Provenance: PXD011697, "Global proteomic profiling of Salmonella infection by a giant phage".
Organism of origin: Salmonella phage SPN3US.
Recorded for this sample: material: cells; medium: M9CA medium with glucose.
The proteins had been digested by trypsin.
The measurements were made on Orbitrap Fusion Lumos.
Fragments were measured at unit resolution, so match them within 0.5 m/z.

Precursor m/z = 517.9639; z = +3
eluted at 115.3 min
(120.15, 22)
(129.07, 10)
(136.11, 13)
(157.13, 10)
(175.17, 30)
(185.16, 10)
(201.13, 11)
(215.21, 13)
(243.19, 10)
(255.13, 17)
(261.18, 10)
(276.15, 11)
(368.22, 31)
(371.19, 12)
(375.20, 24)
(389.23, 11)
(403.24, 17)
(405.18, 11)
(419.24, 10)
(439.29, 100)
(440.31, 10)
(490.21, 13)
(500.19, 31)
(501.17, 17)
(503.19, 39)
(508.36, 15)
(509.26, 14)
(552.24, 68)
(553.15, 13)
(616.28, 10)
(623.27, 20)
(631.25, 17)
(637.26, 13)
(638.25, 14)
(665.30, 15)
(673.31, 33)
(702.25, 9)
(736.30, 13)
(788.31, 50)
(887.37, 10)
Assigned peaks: 175.17 = y1 +R | 375.20 = y3 +AE | 503.19 = y4 +Q | 616.28 = y5 +L | 673.31 = y6 +G | 788.31 = y7 +D | 887.37 = y8 +V | 255.13 = b2 +[+26.0157]-LD | 368.22 = b3 +L | 439.29 = b4 +A | 552.24 = b5 +L | 665.30 = b6 +L | 157.13 = y1-H2O | 553.15 = b5 13C
Interpretation: [+26.0157]-LDLALLVDGLQAER, highly likely
Error: +2.0 ppm | Bond coverage: 11 of 13 | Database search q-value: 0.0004 | Observed mass: 1550.870 Da